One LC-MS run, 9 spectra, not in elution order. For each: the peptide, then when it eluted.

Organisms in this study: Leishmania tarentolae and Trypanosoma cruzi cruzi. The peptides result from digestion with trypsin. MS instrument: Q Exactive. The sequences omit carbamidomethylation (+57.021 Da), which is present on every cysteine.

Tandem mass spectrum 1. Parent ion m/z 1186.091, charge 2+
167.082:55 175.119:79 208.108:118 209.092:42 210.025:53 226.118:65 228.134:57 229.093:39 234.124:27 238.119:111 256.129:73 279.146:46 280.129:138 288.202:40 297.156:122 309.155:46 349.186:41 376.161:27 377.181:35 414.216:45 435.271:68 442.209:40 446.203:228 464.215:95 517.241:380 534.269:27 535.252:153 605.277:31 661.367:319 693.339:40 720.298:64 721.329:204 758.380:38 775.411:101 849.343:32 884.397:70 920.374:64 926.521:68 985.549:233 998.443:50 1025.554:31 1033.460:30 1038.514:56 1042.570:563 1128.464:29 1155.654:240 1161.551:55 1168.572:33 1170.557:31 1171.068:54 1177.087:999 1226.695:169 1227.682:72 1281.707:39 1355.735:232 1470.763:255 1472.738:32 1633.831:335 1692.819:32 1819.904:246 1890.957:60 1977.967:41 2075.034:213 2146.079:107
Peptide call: QPAPSAWYDEALGPLNPEFLR
Reliability: 99%
Ion assignments:
167.082 55 n/a
175.119 79 y1+
208.108 118 b2-H2O+
209.092 42 b2-NH3+
210.025 53 n/a
226.118 65 b2+
228.134 57 internal-LN
229.093 39 n/a
234.124 27 n/a
238.119 111 internal-APS-H2O
256.129 73 internal-APS
279.146 46 b3-H2O+
280.129 138 b3-NH3+
288.202 40 y2+
297.156 122 b3+
309.155 46 n/a
349.186 41 n/a
376.161 27 n/a
377.181 35 b4-NH3+
414.216 45 n/a
435.271 68 y3+
442.209 40 internal-PSAW
446.203 228 n/a
464.215 95 b5-NH3+
517.241 380 n/a
534.269 27 b6-H2O+
535.252 153 b6-NH3+
605.277 31 internal-PSAWY
661.367 319 y5+
693.339 40 n/a
720.298 64 internal-PSAWYD
721.329 204 b7-NH3+
758.380 38 y6-NH3+
775.411 101 y6+
849.343 32 n/a
884.397 70 b8-NH3+
920.374 64 n/a
926.521 68 n/a
985.549 233 y8+
998.443 50 b9-H2O+
1025.554 31 n/a
1033.460 30 n/a
1038.514 56 n/a
1042.570 563 y9+
1128.464 29 b10-NH3+
1155.654 240 y10+
1161.551 55 n/a
1168.572 33 n/a
1170.557 31 n/a
1171.068 54 n/a
1177.087 999 p-H2O++
1226.695 169 y11+
1227.682 72 n/a
1281.707 39 n/a
1355.735 232 y12+
1470.763 255 y13+
1472.738 32 n/a
1633.831 335 y14+
1692.819 32 b16-H2O+
1819.904 246 y15+
1890.957 60 y16+
1977.967 41 y17+
2075.034 213 y18+
2146.079 107 y19+
tR = 137.9 min

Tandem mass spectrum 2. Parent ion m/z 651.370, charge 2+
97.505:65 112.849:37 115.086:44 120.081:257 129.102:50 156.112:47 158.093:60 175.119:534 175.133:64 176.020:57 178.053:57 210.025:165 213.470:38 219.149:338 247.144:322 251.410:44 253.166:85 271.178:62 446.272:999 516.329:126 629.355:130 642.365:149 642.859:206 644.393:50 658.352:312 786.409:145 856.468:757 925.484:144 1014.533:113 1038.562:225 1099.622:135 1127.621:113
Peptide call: FVIRQPDGTLR
Reliability: 99%
Ion assignments:
97.505 65 n/a
112.849 37 n/a
115.086 44 n/a
120.081 257 immonium F
129.102 50 n/a
156.112 47 n/a
158.093 60 y1-NH3+
175.119 534 y1+
175.133 64 n/a
176.020 57 n/a
178.053 57 n/a
210.025 165 n/a
213.470 38 n/a
219.149 338 a2+
247.144 322 b2+
251.410 44 n/a
253.166 85 n/a
271.178 62 y2-NH3+
446.272 999 y4+
516.329 126 b4+
629.355 130 n/a
642.365 149 p-H2O++
642.859 206 p-NH3++
644.393 50 b5+
658.352 312 y6+
786.409 145 y7+
856.468 757 b7+
925.484 144 y8-NH3+
1014.533 113 b9+
1038.562 225 y9-NH3+
1099.622 135 a10+
1127.621 113 b10+
tR = 75.6 min

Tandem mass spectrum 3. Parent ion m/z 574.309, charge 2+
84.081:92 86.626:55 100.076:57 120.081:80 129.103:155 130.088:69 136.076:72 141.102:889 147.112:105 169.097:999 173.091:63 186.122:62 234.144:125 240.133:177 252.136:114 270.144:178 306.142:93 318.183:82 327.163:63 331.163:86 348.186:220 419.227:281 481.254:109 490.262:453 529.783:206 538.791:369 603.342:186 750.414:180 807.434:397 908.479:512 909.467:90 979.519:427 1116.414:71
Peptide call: APATGFIAANSK
Reliability: 99%
Ion assignments:
84.081 92 immonium K-NH3
86.626 55 n/a
100.076 57 n/a
120.081 80 immonium F
129.103 155 y1-H2O+
130.088 69 y1-NH3+
136.076 72 n/a
141.102 889 a2+
147.112 105 y1+
169.097 999 b2+
173.091 63 internal-AT
186.122 62 n/a
234.144 125 y2+
240.133 177 b3+
252.136 114 internal-PAT-H2O
270.144 178 internal-PAT
306.142 93 internal-TGF
318.183 82 internal-GFI
327.163 63 internal-PATG
331.163 86 y3-NH3+
348.186 220 y3+
419.227 281 y4+
481.254 109 y10-H2O++
490.262 453 y5+
529.783 206 y11-H2O++
538.791 369 y11++
603.342 186 y6+
750.414 180 y7+
807.434 397 y8+
908.479 512 y9+
909.467 90 n/a
979.519 427 y10+
1116.414 71 n/a
tR = 59.6 min

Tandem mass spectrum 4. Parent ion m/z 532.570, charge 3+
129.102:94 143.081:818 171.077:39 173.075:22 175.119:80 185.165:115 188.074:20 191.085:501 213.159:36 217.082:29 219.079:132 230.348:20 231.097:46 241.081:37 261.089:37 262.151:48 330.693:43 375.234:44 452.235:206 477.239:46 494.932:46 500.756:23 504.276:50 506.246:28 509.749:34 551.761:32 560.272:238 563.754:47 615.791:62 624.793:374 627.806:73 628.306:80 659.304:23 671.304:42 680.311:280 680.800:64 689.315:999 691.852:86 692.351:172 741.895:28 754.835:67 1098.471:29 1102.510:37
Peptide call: SMEETDNEREISR
Reliability: 99%
Ion assignments:
129.102 94 n/a
143.081 818 n/a
171.077 39 n/a
173.075 22 n/a
175.119 80 y1+
185.165 115 n/a
188.074 20 n/a
191.085 501 a2+
213.159 36 n/a
217.082 29 internal-TD
219.079 132 b2+
230.348 20 n/a
231.097 46 internal-ET
241.081 37 n/a
261.089 37 internal-ME
262.151 48 y2+
330.693 43 y5++
375.234 44 y3+
452.235 206 y7++
477.239 46 n/a
494.932 46 n/a
500.756 23 n/a
504.276 50 y4+
506.246 28 n/a
509.749 34 y8++
551.761 32 y9-NH3++
560.272 238 y9++
563.754 47 n/a
615.791 62 y10-H2O++
624.793 374 y10++
627.806 73 n/a
628.306 80 n/a
659.304 23 n/a
671.304 42 n/a
680.311 280 y11-H2O++
680.800 64 y11-NH3++
689.315 999 y11++
691.852 86 n/a
692.351 172 n/a
741.895 28 n/a
754.835 67 y12++
1098.471 29 n/a
1102.510 37 y9-NH3+
tR = 43.5 min

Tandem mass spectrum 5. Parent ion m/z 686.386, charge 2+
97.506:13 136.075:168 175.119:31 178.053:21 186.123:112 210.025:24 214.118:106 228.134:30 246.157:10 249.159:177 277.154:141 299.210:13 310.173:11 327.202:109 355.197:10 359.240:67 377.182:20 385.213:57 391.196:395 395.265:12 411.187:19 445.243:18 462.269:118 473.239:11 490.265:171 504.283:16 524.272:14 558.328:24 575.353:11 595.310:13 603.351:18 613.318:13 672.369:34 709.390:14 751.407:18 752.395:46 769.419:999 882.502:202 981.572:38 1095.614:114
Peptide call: YINVIPPTDIAR
Reliability: 99%
Ion assignments:
97.506 13 n/a
136.075 168 immonium Y
175.119 31 y1+
178.053 21 n/a
186.123 112 internal-NV-CO
210.025 24 n/a
214.118 106 internal-NV
228.134 30 internal-IN
246.157 10 y2+
249.159 177 a2+
277.154 141 b2+
299.210 13 n/a
310.173 11 n/a
327.202 109 internal-INV
355.197 10 n/a
359.240 67 y3+
377.182 20 n/a
385.213 57 y7++
391.196 395 b3+
395.265 12 n/a
411.187 19 internal-PPTD
445.243 18 n/a
462.269 118 a4+
473.239 11 b4-NH3+
490.265 171 b4+
504.283 16 n/a
524.272 14 internal-PPTDI
558.328 24 n/a
575.353 11 a5+
595.310 13 internal-PPTDIA
603.351 18 b5+
613.318 13 n/a
672.369 34 y6+
709.390 14 n/a
751.407 18 y7-H2O+
752.395 46 y7-NH3+
769.419 999 y7+
882.502 202 y8+
981.572 38 y9+
1095.614 114 y10+
tR = 105.4 min

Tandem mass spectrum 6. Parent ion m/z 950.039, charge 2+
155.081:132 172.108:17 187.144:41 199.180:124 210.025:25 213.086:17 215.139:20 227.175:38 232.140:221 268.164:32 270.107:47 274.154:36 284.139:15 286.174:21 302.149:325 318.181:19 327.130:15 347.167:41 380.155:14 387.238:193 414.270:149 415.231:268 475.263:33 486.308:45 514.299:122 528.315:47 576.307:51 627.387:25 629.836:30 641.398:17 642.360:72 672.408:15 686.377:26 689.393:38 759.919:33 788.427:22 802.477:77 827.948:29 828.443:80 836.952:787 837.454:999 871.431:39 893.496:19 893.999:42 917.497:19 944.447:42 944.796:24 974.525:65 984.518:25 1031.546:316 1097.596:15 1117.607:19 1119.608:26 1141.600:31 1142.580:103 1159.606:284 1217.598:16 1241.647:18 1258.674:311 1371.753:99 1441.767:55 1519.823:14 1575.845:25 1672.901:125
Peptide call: IIPGFIVQGGDILTKDGR
Reliability: 99%
Ion assignments:
155.081 132 internal-PG
172.108 17 n/a
187.144 41 internal-LT-CO
199.180 124 a2+
210.025 25 n/a
213.086 17 n/a
215.139 20 internal-LT
227.175 38 b2+
232.140 221 y2+
268.164 32 internal-IPG
270.107 47 n/a
274.154 36 n/a
284.139 15 n/a
286.174 21 n/a
302.149 325 internal-PGF
318.181 19 internal-GFI
327.130 15 n/a
347.167 41 y3+
380.155 14 n/a
387.238 193 n/a
414.270 149 n/a
415.231 268 internal-IPGF
475.263 33 y4+
486.308 45 n/a
514.299 122 internal-PGFIV
528.315 47 b5+
576.307 51 y5+
627.387 25 n/a
629.836 30 y12++
641.398 17 b6+
642.360 72 internal-PGFIVQ
672.408 15 n/a
686.377 26 y13++
689.393 38 y6+
759.919 33 y14++
788.427 22 y15++
802.477 77 y7+
827.948 29 y16-H2O++
828.443 80 y16-NH3++
836.952 787 y16++
837.454 999 y16++ iso1
871.431 39 n/a
893.496 19 y17++
893.999 42 n/a
917.497 19 y8+
944.447 42 n/a
944.796 24 n/a
974.525 65 y9+
984.518 25 n/a
1031.546 316 y10+
1097.596 15 b11+
1117.607 19 n/a
1119.608 26 n/a
1141.600 31 y11-H2O+
1142.580 103 y11-NH3+
1159.606 284 y11+
1217.598 16 n/a
1241.647 18 y12-NH3+
1258.674 311 y12+
1371.753 99 y13+
1441.767 55 n/a
1519.823 14 n/a
1575.845 25 y15+
1672.901 125 y16+
tR = 126.9 min

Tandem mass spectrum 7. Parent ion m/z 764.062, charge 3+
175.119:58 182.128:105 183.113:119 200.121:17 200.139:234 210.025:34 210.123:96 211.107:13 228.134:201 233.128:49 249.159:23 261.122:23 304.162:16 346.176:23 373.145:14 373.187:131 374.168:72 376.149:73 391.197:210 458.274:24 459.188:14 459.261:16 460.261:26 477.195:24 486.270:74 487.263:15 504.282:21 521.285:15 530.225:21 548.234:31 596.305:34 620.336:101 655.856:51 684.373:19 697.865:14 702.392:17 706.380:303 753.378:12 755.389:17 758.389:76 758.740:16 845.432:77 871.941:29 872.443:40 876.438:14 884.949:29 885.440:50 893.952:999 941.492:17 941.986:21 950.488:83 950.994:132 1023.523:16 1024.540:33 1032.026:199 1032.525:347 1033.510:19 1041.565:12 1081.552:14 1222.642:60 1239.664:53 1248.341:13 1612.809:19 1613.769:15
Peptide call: QVYLPYDTAPTPLELERER
Reliability: 99%
Ion assignments:
175.119 58 y1+
182.128 105 n/a
183.113 119 n/a
200.121 17 n/a
200.139 234 a2+
210.025 34 n/a
210.123 96 b2-H2O+
211.107 13 b2-NH3+
228.134 201 b2+
233.128 49 internal-PY-CO
249.159 23 n/a
261.122 23 internal-PY
304.162 16 y2+
346.176 23 n/a
373.145 14 n/a
373.187 131 b3-H2O+
374.168 72 b3-NH3+
376.149 73 internal-PYD
391.197 210 b3+
458.274 24 n/a
459.188 14 n/a
459.261 16 n/a
460.261 26 y3+
477.195 24 internal-PYDT
486.270 74 b4-H2O+
487.263 15 n/a
504.282 21 b4+
521.285 15 y8++
530.225 21 n/a
548.234 31 internal-PYDTA
596.305 34 n/a
620.336 101 y10++
655.856 51 y11++
684.373 19 y5-H2O+
697.865 14 y12-NH3++
702.392 17 y5+
706.380 303 y12++
753.378 12 n/a
755.389 17 n/a
758.389 76 p-NH3+++
758.740 16 n/a
845.432 77 y14++
871.941 29 n/a
872.443 40 n/a
876.438 14 n/a
884.949 29 y15-H2O++
885.440 50 y15-NH3++
893.952 999 y15++
941.492 17 y16-H2O++
941.986 21 y16-NH3++
950.488 83 y16++
950.994 132 y16++ iso1
1023.523 16 y17-NH3++
1024.540 33 y8-NH3+
1032.026 199 y17++
1032.525 347 y17++ iso1
1033.510 19 n/a
1041.565 12 y8+
1081.552 14 y18++
1222.642 60 y10-NH3+
1239.664 53 y10+
1248.341 13 n/a
1612.809 19 n/a
1613.769 15 n/a
tR = 120.2 min

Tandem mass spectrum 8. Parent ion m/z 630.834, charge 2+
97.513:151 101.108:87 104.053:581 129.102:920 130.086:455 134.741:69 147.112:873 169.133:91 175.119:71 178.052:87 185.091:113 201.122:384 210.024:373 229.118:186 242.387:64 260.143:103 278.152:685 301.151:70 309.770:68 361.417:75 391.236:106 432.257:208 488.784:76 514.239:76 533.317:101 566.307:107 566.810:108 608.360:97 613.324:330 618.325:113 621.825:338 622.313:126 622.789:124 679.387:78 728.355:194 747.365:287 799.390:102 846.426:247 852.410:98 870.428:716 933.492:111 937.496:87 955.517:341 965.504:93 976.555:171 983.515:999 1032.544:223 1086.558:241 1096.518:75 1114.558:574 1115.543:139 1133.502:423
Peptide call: EVVERDAALMK
Reliability: 99%
Ion assignments:
97.513 151 n/a
101.108 87 immonium K
104.053 581 immonium M
129.102 920 y1-H2O+
130.086 455 y1-NH3+
134.741 69 n/a
147.112 873 y1+
169.133 91 n/a
175.119 71 n/a
178.052 87 n/a
185.091 113 n/a
201.122 384 a2+
210.024 373 n/a
229.118 186 b2+
242.387 64 n/a
260.143 103 y2-H2O+
278.152 685 y2+
301.151 70 n/a
309.770 68 n/a
361.417 75 n/a
391.236 106 y3+
432.257 208 n/a
488.784 76 n/a
514.239 76 n/a
533.317 101 y5+
566.307 107 y10++
566.810 108 y10++ iso1
608.360 97 n/a
613.324 330 b5+
618.325 113 n/a
621.825 338 p-H2O++
622.313 126 p-NH3++
622.789 124 n/a
679.387 78 n/a
728.355 194 b6+
747.365 287 n/a
799.390 102 b7+
846.426 247 n/a
852.410 98 b8-H2O+
870.428 716 b8+
933.492 111 y8+
937.496 87 n/a
955.517 341 a9+
965.504 93 b9-H2O+
976.555 171 n/a
983.515 999 b9+
1032.544 223 y9+
1086.558 241 a10+
1096.518 75 n/a
1114.558 574 b10+
1115.543 139 n/a
1133.502 423 n/a
Probable co-eluting peptide: KGDDVEADLSGR/2 at m/z 631.30, with 175.119 -> y1+ | 301.151 -> b3+ | 432.257 -> y4+ | 747.365 -> y7+ | 846.426 -> y8+ | 1133.502 -> y11+
tR = 55.4 min

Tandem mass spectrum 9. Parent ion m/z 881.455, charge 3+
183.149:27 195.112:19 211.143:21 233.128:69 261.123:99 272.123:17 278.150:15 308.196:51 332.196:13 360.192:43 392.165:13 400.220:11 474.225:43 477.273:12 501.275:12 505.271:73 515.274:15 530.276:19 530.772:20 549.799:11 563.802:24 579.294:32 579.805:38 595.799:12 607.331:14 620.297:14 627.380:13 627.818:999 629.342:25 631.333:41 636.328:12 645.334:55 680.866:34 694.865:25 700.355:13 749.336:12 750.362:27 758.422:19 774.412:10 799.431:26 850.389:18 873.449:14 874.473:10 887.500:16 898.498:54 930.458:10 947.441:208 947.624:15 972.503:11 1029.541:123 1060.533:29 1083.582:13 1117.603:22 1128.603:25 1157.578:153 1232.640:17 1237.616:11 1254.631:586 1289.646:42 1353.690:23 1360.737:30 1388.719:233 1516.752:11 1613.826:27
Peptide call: GVDKKGDVVMPYVPPLPTEDAGTTR
Reliability: 99%
Ion assignments:
183.149 27 internal-PL-CO
195.112 19 internal-PP
211.143 21 internal-PL
233.128 69 internal-PY-CO
261.123 99 internal-PY
272.123 17 b3+
278.150 15 n/a
308.196 51 internal-PPL
332.196 13 n/a
360.192 43 y3-NH3+
392.165 13 internal-MPY
400.220 11 b4+
474.225 43 y9++
477.273 12 n/a
501.275 12 n/a
505.271 73 y5+
515.274 15 b10++
530.276 19 n/a
530.772 20 y10++
549.799 11 n/a
563.802 24 b11++
579.294 32 y11++
579.805 38 n/a
595.799 12 n/a
607.331 14 n/a
620.297 14 y6+
627.380 13 n/a
627.818 999 y12++
629.342 25 n/a
631.333 41 n/a
636.328 12 b12-H2O++
645.334 55 b12++
680.866 34 n/a
694.865 25 b13++
700.355 13 b7+
749.336 12 y7+
750.362 27 y14-NH3++
758.422 19 n/a
774.412 10 n/a
799.431 26 b8+
850.389 18 y8+
873.449 14 n/a
874.473 10 n/a
887.500 16 n/a
898.498 54 b9+
930.458 10 n/a
947.441 208 y9+
947.624 15 n/a
972.503 11 n/a
1029.541 123 b10+
1060.533 29 y10+
1083.582 13 n/a
1117.603 22 n/a
1128.603 25 n/a
1157.578 153 y11+
1232.640 17 n/a
1237.616 11 y12-NH3+
1254.631 586 y12+
1289.646 42 b12+
1353.690 23 y13+
1360.737 30 n/a
1388.719 233 b13+
1516.752 11 y14+
1613.826 27 y15+
tR = 105.7 min